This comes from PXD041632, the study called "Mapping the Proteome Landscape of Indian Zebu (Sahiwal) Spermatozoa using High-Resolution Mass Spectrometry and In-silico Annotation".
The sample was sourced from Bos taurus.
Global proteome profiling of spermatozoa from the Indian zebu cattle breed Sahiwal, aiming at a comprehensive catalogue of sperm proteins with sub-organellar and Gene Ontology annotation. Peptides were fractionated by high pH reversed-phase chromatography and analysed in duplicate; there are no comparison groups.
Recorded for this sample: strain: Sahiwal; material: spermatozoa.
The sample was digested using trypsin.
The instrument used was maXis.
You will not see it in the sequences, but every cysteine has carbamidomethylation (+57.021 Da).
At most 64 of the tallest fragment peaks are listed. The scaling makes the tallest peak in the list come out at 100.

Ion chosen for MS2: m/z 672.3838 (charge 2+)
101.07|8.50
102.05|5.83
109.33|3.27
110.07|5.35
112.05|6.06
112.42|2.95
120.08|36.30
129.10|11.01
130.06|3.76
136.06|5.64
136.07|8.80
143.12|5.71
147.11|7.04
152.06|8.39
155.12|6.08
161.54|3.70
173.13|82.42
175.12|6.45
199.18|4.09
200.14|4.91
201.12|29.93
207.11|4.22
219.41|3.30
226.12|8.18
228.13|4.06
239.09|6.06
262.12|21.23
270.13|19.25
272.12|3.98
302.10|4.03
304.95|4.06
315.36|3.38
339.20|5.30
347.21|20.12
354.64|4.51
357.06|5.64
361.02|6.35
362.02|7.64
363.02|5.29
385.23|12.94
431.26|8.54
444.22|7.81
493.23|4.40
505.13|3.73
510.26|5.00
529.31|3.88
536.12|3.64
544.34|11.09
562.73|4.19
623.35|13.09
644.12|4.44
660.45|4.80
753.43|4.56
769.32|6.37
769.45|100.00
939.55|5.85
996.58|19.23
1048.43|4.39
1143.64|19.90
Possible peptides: {"TVFGGIPQLGNLK": "99%"}
Calculated monoisotopic mass: 1342.7609 Da
Precursor error: -5.8 ppm
Share of listed intensity explained: 66%
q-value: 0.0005
Measured neutral mass: 1342.753 Da
Residues the ladder does not order: T1-V2, G5-I6, P7-Q8, G10-L12
Peaks accounted for:
imm(Q): 101.07
imm(F): 120.08
y(1)-H2O: 129.10
y(1): 147.11
a(2): 173.13
internal-NL-CO: 200.14
b(2): 201.12
internal-PQ: 226.12
internal-NL: 228.13
internal-FGG: 262.12
internal-IPQ: 339.20
y(7)^2+: 385.23
y(4): 431.26
b(5)-H2O: 444.22
internal-PQLGN: 510.26
y(5): 544.34
internal-PQLGNL: 623.35
y(7): 769.45
y(9): 939.55
y(10): 996.58
y(11): 1143.64